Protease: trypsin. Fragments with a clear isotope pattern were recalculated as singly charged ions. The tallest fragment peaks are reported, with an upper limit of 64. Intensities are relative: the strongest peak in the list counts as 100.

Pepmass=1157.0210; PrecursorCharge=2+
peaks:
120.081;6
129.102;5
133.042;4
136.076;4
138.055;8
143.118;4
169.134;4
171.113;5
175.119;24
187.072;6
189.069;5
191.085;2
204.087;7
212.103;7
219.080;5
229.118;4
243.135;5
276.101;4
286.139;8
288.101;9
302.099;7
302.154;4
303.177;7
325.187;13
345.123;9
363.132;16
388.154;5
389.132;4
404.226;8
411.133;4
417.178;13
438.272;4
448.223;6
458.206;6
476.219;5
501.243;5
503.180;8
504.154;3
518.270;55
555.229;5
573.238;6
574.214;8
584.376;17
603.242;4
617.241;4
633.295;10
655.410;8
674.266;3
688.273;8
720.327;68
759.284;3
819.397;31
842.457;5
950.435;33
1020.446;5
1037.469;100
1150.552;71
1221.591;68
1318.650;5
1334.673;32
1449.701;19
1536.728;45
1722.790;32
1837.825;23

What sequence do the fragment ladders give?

Precursor (2+) at m/z 1157.0210: neutral mass 2312.027 Da.

y ladder (C-terminus first), start = water + proton (19.018):
y1 175.119: +156.101 = R
y2 303.177: +128.058 = Q
y3 404.226: +101.049 = T
y4 518.270: +114.044 = N
y5 633.295: +115.025 = D
y6 720.327: +87.032 = S
y7 819.397: +99.070 = V
y8 950.435: +131.038 = M
y9 1037.469: +87.034 = S
y10 1150.552: +113.083 = L/I
y11 1221.591: +71.039 = A
y12 1334.673: +113.082 = L/I
y13 1449.701: +115.028 = D
y14 1536.728: +87.027 = S
y? 1722.790: +186.062 = possibly W, or A + D, or E + G
y? 1837.825: +115.035 = D
How far from the last y ion to MH+? 475.21 = a gap of unknown composition

b ions read from the N-terminal end; the starting point is a proton (1.007):
b? 363.132: +362.125 = a gap of unknown composition
b? 476.219: +113.087 = L/I

The steps fix {362.125}LD{186.062}SDLALSMVSDNTQR, where a mass stands for residues that they leave open. L = Leu or Ile.

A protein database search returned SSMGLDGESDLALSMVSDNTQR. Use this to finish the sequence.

The gap of 362.125 is SSMG, calculated 362.126.
The gap of 186.062 is GE, calculated 186.064.
The peptide's calculated mass is 2312.026 Da.

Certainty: high
Identified fragments: 143.118 internal GL-CO; 171.113 internal GL; 175.119 y_1; 187.072 internal GE; 189.069 internal MG; 191.085 internal SM-CO; 219.080 internal SM; 229.118 internal LD; 276.101 internal SMG; 286.139 internal GLD; 288.101 b_3-H2O; 302.099 internal DGE; 302.154 internal MGL; 303.177 y_2; 345.123 b_4-H2O; 363.132 b_4; 389.132 internal DGES; 404.226 y_3; 417.178 internal MGLD; 448.223 a_5; 458.206 b_5-H2O; 476.219 b_5; 501.243 y_4-NH3; 518.270 y_4; 573.238 b_6-H2O; 633.295 y_5; 720.327 y_6; 819.397 y_7; 950.435 y_8; 1020.446 y_9-NH3; 1037.469 y_9; 1150.552 y_10; 1221.591 y_11; 1334.673 y_12; 1449.701 y_13; 1536.728 y_14; 1722.790 y_16; 1837.825 y_17